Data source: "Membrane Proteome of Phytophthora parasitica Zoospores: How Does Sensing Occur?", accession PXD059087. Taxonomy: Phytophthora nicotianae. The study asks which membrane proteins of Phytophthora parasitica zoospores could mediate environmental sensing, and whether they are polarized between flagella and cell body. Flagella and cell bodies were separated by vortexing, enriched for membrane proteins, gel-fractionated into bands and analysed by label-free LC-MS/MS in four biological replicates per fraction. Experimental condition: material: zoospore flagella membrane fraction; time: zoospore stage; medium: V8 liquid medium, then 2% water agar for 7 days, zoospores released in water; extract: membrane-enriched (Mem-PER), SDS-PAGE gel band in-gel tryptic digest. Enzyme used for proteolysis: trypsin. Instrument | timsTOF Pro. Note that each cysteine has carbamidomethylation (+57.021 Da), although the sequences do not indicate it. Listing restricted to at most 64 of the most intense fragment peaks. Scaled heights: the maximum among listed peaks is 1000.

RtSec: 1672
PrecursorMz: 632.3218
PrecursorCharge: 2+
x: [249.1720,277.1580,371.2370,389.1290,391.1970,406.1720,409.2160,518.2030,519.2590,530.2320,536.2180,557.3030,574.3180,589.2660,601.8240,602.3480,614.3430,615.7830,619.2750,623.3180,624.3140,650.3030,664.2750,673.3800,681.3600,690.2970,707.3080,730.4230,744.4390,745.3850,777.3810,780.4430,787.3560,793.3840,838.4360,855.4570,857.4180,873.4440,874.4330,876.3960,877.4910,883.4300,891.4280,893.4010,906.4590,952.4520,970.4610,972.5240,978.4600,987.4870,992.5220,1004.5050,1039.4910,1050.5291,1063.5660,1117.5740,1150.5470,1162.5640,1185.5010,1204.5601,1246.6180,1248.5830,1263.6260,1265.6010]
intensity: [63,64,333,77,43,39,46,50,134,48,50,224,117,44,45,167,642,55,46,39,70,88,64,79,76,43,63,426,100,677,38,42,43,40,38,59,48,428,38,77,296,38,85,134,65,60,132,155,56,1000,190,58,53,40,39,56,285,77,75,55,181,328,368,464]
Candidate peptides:
#1 LYNQMGWPVR 99%
Mods: none; Mass error: +4.8 ppm; Explained intensity: 45%; Bond coverage: 6 of 9; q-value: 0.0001; Precursor neutral mass: 1262.629 Da; Residues the ladder does not order: G6-W7, P8-R10
Marked peaks:
b2+	277.1580
y3+	371.2370
b3+	391.1970
internal-YNQ	406.1720
b4+	519.2590
y5+	614.3430
prec-H2O++	623.3180
b5+	650.3030
b6-NH3+	690.2970
y6+	745.3850
y7+	873.4440
b7+	893.4010
y8-NH3+	970.4610
y8+	987.4870
y9+	1150.5470